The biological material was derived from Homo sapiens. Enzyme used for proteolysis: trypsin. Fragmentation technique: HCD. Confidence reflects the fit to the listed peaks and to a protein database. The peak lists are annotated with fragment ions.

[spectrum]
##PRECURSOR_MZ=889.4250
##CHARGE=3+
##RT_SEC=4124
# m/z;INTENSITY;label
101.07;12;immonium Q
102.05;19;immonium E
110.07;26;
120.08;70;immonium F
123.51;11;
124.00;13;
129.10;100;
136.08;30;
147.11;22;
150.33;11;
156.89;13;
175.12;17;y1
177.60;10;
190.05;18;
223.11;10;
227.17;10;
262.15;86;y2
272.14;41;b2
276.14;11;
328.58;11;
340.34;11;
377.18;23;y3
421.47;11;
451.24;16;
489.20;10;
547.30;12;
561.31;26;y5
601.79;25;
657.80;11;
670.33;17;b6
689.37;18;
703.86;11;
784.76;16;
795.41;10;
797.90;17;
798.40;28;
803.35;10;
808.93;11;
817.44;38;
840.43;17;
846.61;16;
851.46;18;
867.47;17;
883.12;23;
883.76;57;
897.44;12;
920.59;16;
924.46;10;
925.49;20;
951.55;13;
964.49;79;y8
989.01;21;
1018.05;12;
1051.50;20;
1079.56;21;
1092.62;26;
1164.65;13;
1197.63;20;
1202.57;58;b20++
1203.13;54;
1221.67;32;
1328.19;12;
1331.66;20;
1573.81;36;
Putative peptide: RDPTAEQFQEELEKFQQAIDSR via the M+1 peak 75% / RDPTAEQFQ(+0.98)EELEKFQQAIDSR 10% / RDPTAEQ(+0.98)FQEELEKFQQAIDSR 5%
Protein match: Caspase-14 (CASP14, P31944)
Position in protein: 54-75
Precursor neutral mass: 2665.253 Da (M+1 peak)